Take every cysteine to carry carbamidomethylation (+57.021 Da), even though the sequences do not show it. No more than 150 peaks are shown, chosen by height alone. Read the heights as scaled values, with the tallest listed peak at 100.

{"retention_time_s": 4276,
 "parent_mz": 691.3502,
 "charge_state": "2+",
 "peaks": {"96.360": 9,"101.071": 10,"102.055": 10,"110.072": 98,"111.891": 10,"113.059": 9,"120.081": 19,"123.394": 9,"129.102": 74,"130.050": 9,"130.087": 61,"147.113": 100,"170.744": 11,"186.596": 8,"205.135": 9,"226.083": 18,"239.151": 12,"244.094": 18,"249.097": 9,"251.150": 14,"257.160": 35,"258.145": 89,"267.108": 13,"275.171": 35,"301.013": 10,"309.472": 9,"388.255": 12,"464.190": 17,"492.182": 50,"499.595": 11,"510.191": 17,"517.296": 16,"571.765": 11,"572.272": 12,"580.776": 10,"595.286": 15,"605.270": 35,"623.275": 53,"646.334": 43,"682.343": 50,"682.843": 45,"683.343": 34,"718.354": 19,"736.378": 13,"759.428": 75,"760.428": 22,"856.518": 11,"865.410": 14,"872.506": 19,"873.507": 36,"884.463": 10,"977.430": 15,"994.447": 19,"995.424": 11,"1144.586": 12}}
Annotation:
imm(Q) 101.071
a1 102.055
imm(H) 110.072
y1-H2O 129.102
y1-NH3 130.087
y1 147.113
b2-H2O 226.083
b2 244.094
int EH-H2O 249.097
int HI 251.150
y2-H2O 257.160
y2-NH3 258.145
int EH 267.108
y2 275.171
y3 388.255
b4-H2O 492.182
b4 510.191
y4 517.296
a5 595.286
b5-H2O 605.270
b5 623.275
y5 646.334
precursor-H2O++ 682.343
precursor-H2O++ iso1 682.843
precursor-H2O++ iso2 683.343
b6-H2O 718.354
y6 759.428
y6 iso1 760.428
b7 865.410
y7 872.506
b8-NH3 977.430
b8 994.447
Rank 1: ENEHIIEELQK, probability 0.99
Mods: none; Molecular formula: C59H96N16O22; Monoisotopic mass: 1380.6885 Da; Share of listed intensity explained: 80%; Neutral mass: 1380.686 Da

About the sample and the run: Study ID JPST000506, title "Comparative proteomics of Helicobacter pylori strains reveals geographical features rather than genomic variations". The sample: organism: Helicobacter pylori. Cleaved with trypsin.